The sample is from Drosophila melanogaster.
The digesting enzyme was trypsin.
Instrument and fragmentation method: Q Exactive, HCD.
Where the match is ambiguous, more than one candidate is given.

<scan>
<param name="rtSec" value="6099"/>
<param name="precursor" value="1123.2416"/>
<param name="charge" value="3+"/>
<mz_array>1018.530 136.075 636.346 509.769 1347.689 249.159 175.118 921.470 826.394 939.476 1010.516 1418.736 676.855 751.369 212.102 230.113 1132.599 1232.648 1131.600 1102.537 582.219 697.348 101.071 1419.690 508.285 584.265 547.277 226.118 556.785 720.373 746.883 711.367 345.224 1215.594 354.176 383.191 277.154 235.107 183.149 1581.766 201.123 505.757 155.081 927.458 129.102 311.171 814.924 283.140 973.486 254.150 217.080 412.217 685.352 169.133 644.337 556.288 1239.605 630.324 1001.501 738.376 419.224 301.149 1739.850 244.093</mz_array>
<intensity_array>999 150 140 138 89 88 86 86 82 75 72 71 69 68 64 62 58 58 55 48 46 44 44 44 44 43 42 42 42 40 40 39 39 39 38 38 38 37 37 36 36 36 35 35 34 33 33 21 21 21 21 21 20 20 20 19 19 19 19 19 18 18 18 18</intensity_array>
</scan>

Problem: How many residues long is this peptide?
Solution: It contains 32 residues.

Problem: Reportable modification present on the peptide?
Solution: No modification to report.

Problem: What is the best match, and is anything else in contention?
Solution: YLPGAGATEIELATQLSAYADTLPGLDQYAVR, confident

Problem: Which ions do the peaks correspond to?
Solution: y9 1018.53, imm(Y) 136.08, y5 636.35, y9^2 509.77, y12 1347.69, a2 249.16, y1 175.12, y8 921.47, y13 1418.74, y6 751.37, int(TQ-H2O) 212.10, int(TQ) 230.11, y10+i 1132.60, y11 1232.65, y10 1131.60, b11 1102.54, imm(Q) 101.07, y4 508.29, int(PGA) 226.12, y3 345.22, int(PGAGA) 354.18, int(PGLD) 383.19, b2 277.15, int(AY) 235.11, y14 1581.77, int(LS) 201.12, int(PG) 155.08, int(PGAG) 283.14, b10 973.49, int(DT) 217.08, b7 630.32, y9-NH3 1001.50, int(ATQ) 301.15, y16 1739.85, int(DQ) 244.09